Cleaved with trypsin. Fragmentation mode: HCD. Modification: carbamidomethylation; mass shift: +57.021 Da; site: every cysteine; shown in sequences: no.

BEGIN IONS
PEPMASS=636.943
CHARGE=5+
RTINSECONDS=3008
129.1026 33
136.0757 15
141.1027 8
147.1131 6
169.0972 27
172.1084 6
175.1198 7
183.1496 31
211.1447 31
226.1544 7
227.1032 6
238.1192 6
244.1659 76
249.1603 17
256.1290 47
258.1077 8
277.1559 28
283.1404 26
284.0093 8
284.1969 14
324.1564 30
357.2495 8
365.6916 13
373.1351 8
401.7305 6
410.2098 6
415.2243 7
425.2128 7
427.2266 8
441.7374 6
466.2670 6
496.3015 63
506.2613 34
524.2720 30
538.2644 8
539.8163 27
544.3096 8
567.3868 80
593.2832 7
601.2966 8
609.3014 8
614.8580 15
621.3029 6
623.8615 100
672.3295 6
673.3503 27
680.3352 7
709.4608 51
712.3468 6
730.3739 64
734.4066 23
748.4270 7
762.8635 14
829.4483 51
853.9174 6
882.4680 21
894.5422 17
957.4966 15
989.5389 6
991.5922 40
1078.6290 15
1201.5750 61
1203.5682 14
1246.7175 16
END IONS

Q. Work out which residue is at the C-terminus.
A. Lysine, symbol K.

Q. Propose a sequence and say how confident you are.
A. KVSASAEGVQEDPPELSPIPASPGQAAPLLPK
Confidence: almost certain

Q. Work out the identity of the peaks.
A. 129.1026: y1-H2O; 141.1027: PA-CO internal; 147.1131: y1; 169.0972: PA internal; 211.1447: b2-NH3; 226.1544: y2-H2O; 227.1032: PE internal; 238.1192: PAS-H2O internal; 244.1659: y2; 256.1290: PAS internal; 258.1077: QE internal; 283.1404: PGQ internal; 284.1969: y5(2+); 324.1564: PPE internal; 357.2495: y3; 365.6916: b8(2+); 373.1351: QED internal; 415.2243: b9(2+); 425.2128: PGQAA internal; 466.2670: PIPAS internal; 496.3015: y10(2+); 524.2720: PPELS internal; 538.2644: PASPGQ internal; 539.8163: y11(2+); 544.3096: b6; 567.3868: y5; 614.8580: y13-H2O(2+); 623.8615: y13(2+); 673.3503: b7; 709.4608: y7; 730.3739: b8; 762.8635: b15(2+); 829.4483: b9; 853.9174: b17-H2O(2+); 894.5422: y9; 957.4966: b10; 991.5922: y10; 1078.6290: y11; 1201.5750: b12; 1246.7175: y13

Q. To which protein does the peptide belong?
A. NUAK family SNF1-like kinase 2 (NUAK2, Q9H093), residues 414 to 445.

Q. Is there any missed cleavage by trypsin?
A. The number of missed sites is 1: after K1.

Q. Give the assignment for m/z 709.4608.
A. mz=709.4608; ion=y7; description=the last 7 residues (AAPLLPK), charge 1+